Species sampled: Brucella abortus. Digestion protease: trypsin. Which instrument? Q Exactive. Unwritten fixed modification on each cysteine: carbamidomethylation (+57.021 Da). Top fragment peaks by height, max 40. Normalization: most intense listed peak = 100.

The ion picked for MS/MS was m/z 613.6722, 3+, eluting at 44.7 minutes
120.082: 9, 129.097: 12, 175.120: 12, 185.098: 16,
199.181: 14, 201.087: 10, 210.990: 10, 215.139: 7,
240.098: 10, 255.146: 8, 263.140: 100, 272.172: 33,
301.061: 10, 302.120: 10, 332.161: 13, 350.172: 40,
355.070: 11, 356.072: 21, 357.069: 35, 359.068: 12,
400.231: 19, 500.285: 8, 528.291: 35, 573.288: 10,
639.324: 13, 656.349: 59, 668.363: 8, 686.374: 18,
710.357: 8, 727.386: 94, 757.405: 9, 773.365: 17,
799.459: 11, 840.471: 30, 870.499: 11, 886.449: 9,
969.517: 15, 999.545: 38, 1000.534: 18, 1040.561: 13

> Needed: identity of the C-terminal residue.
Arginine, written R.

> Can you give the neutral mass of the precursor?
First m/z − 1.00728, then × 3: 1837.995 Da.

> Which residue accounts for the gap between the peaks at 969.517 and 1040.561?
Peak-to-peak difference 71.044; matches alanine (A), residue mass 71.037.

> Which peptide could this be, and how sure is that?
IIKDDTIAEIAQQQPR (99%)

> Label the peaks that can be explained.
175.120 is y(1), 199.181 is a(2), 201.087 is int. AE, 215.139 is int. TI, 255.146 is y(2)-NH3, 272.172 is y(2), 400.231 is y(3), 528.291 is y(4), 639.324 is y(5)-NH3, 656.349 is y(5), 668.363 is b(6)-H2O, 686.374 is b(6), 710.357 is y(6)-NH3, 727.386 is y(6), 799.459 is b(7), 840.471 is y(7), 870.499 is b(8), 969.517 is y(8), 999.545 is b(9), 1040.561 is y(9)

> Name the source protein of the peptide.
Ribonuclease D (rnd, Q57DZ9), residues 236 to 251.

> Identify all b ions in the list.
b6, b7, b8 and b9.